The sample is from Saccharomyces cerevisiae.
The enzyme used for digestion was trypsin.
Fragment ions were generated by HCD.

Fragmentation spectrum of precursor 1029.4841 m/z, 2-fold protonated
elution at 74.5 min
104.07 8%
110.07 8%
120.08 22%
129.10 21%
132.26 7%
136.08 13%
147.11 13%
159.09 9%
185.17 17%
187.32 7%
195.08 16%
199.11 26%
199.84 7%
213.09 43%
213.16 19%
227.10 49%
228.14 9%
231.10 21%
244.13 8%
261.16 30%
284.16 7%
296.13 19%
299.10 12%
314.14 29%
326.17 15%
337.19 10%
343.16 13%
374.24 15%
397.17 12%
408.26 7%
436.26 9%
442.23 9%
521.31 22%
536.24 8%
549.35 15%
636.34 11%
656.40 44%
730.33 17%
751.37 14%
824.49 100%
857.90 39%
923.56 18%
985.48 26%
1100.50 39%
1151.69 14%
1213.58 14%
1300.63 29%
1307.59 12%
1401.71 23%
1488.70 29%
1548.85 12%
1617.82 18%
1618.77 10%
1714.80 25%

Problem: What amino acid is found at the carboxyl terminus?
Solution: K = lysine.

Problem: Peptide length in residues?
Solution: Residue count: 18.

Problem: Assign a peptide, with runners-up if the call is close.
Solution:
1. ETLPESTSLDSFN[+0.9840]DFLNK	0.99

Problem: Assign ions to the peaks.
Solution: 227.10 (internal PE), 213.09 (b2-H2O), 857.90 (y15++), 1100.50 (y9), 261.16 (y2), 1488.70 (y13), 1300.63 (y11), 314.14 (internal PES), 199.11 (internal PE-CO), 985.48 (y8), 1714.80 (y15), 521.31 (y4), 120.08 (Imm-F), 129.10 (y1-H2O), 231.10 (b2), 296.13 (internal PES-H2O), 374.24 (y3), 326.17 (b3-H2O), 1213.58 (y10), 751.37 (y6), 147.11 (y1), 1307.59 (b12), 636.34 (y5), 228.14 (internal LN), 244.13 (y2-NH3)

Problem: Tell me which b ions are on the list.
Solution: b2 and b12.

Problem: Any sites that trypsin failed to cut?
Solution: Missed sites: 0.

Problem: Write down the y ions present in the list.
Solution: y1, y2, y3, y4, y5, y6, y8, y9, y10, y11, y13 and y15.